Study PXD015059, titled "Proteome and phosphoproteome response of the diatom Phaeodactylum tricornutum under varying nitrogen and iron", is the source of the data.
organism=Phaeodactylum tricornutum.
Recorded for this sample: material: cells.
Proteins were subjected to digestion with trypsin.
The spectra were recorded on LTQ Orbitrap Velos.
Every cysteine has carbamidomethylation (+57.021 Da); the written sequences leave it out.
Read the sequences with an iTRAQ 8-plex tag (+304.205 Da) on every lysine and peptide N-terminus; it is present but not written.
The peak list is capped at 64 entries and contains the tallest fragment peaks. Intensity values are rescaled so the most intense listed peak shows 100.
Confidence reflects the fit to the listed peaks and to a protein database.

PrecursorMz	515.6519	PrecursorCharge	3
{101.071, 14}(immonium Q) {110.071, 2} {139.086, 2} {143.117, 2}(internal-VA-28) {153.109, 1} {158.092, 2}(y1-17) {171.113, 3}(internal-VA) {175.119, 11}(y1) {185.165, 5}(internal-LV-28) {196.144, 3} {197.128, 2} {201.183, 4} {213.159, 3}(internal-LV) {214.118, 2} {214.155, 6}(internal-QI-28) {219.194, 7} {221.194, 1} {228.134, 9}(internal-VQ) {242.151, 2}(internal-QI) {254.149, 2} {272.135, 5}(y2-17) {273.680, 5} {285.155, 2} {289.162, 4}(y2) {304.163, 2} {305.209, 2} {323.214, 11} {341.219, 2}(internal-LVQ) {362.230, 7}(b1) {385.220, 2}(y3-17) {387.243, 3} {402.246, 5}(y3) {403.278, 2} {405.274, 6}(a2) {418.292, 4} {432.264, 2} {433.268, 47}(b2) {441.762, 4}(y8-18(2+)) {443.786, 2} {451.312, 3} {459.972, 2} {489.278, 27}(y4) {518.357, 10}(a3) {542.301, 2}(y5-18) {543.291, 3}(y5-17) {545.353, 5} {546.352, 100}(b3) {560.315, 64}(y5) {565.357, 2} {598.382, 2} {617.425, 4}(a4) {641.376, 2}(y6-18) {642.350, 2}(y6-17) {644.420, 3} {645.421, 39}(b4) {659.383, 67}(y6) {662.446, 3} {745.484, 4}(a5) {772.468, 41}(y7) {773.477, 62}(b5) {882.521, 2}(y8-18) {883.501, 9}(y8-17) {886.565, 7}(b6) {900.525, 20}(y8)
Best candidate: GALVQIVASLNR (confidence 99%)
Chemical formula: C61[13C]7H121N20[15N]O19 | Bond coverage: 11 of 11 | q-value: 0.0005